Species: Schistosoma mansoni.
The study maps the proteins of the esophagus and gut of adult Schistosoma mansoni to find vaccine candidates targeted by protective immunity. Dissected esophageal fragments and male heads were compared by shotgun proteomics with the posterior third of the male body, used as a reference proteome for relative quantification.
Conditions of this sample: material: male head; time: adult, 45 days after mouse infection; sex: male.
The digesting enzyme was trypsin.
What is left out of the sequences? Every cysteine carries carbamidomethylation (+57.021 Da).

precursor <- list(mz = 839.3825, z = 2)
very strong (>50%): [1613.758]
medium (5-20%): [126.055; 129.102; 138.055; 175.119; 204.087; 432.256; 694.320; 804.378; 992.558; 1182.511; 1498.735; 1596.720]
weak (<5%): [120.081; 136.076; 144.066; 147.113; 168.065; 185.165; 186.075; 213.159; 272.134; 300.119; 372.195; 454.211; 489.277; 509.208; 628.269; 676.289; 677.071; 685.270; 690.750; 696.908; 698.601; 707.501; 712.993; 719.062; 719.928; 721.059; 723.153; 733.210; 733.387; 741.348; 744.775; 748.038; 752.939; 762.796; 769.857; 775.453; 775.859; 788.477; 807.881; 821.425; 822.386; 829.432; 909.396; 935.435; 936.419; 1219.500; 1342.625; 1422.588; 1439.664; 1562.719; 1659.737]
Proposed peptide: DRGETYM(+15.99)VYDKER (probable)
Modifications: oxidation on M7 | Elemental formula: C70H108N20O26S | Calculated mass: 1676.7464 Da | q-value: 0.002 | Measured neutral mass: 1676.750 Da | Residues whose order the peaks leave open: G3-D10, K11-E12
Peaks accounted for: 1498.735 [y12-CH4SO], 432.256 [y3], 175.119 [y1], 1182.511 [b10-CH4SO], 1562.719 [y12], 1342.625 [y11-CH4SO], 136.076 [immonium Y], 272.134 [b2]